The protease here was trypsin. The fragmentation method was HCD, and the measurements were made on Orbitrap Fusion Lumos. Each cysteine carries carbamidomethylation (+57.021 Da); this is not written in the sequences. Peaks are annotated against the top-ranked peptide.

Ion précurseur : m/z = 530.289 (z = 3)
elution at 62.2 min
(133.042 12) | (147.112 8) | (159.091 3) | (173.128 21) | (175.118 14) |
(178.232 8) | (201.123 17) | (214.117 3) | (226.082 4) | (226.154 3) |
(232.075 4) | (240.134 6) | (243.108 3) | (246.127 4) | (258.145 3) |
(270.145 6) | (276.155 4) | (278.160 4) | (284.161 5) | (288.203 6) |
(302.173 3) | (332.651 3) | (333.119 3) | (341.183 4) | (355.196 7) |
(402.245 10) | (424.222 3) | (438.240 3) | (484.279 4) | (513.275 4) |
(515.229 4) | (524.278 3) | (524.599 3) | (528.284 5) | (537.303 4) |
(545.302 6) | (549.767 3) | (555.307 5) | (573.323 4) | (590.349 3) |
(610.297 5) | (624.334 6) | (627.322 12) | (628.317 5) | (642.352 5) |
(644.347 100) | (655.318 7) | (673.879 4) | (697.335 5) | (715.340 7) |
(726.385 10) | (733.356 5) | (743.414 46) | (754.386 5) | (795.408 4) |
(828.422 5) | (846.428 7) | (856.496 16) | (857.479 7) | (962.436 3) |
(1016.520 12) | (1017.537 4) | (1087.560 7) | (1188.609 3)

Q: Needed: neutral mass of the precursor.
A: It comes to 1587.845 Da, via (m/z − 1.00728) × 3.

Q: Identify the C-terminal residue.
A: R, that is, arginine.

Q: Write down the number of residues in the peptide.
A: 14 residues.

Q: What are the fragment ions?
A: Imm-C(cam) 133.042; a(2) 173.128; y(1) 175.118; b(2) 201.123; internal VN 214.117; internal AC 232.075; internal NQ 243.108; b(3)-H2O 270.145; y(2) 288.203; internal TAC 333.119; y(3) 402.245; b(5)-H2O 484.279; y(4)-NH3 513.275; parent-H2O³⁺ 524.278; b(6)-H2O 555.307; b(6) 573.323; y(5)-NH3 627.322; y(11)-H2O²⁺ 642.352; y(5) 644.347; b(7)-H2O 715.340; y(6)-NH3 726.385; b(7) 733.356; y(6) 743.414; b(8)-H2O 828.422; b(8) 846.428; y(7) 856.496; y(8) 1016.520; y(9) 1087.560; y(10) 1188.609

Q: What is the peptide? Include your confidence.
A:
* VTSLTACLVNQNLR, probability 99%

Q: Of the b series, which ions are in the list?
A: b2, b6, b7 and b8.

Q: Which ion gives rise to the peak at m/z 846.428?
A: The signal at m/z 846.428 is annotated b(8): the first 8 residues (VTSLTACL), charge 1+.

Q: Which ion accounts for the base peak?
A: m/z 644.347 corresponds to y(5), i.e. the last 5 residues (NQNLR), charge 1+.

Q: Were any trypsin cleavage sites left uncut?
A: Missed cleavages: none.